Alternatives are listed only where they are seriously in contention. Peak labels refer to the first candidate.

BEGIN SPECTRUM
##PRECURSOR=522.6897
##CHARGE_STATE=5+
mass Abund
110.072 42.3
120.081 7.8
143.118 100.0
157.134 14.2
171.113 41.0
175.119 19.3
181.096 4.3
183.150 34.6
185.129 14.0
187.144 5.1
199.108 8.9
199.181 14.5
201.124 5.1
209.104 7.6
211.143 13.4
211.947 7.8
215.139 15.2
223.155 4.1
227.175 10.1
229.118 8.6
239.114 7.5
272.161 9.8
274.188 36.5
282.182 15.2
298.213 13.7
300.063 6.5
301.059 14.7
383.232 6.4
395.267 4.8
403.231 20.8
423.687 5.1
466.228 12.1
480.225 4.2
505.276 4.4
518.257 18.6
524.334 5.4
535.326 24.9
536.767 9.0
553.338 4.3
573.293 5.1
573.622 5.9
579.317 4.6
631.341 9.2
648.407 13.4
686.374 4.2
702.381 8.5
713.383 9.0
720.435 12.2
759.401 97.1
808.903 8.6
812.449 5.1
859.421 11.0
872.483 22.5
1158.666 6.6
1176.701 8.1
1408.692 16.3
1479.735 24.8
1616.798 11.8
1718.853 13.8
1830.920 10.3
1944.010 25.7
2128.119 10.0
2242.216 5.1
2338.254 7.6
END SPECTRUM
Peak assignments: y1 = 175.119 | y2 = 274.188 | y3 = 403.231 | y4 = 518.257 | y5 = 631.341 | y6 = 702.381 | y7 = 759.401 | y8 = 872.483 | y9(2+) = 505.276 | y12 = 1408.692 | y13 = 1479.735 | y14 = 1616.798 | y14(2+) = 808.903 | y15(2+) = 859.421 | y15(3+) = 573.293 | y16 = 1830.920 | y17 = 1944.010 | y18(3+) = 686.374 | y19 = 2128.119 | y21 = 2338.254 | b2 = 171.113 | b3 = 272.161 | b6 = 553.338 | b23(3+) = 812.449 | b6-H2O = 535.326 | b7-H2O = 648.407 | a2 = 143.118 | internal LA-CO = 157.134 | internal TP-H2O = 181.096 | internal PL-CO = 183.150 | internal LA = 185.129 | internal LT-CO = 187.144 | internal TP = 199.108 | internal IL-CO = 199.181 | internal LD-CO = 201.124 | internal HA = 209.104 | internal PL = 211.143 | internal LT = 215.139 | internal IL = 227.175 | internal LD = 229.118 | internal TH = 239.114 | internal PLA = 282.182 | internal LAI = 298.213 | internal TPLA = 383.232 | internal PLAI = 395.267 | imm H = 110.072 | imm F = 120.081 | y15(3+)+i = 573.622
Candidate peptides: {"GLTPLAILLTHAHFDHIGALDEVR": 0.99}
Elemental formula: C119H189N33O33 | Error: -0.2 ppm | Intensity explained: 87% | Bonds covered: 19 of 23 | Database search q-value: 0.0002 | Source protein: Probable metallo-hydrolase YqgX (yqgX, P54501)

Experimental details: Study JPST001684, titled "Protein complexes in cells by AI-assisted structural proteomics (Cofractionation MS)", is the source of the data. The sample under study is from Bacillus subtilis subsp. subtilis str. 168. Digestion of the proteins employed trypsin. Analysis was carried out on Q Exactive.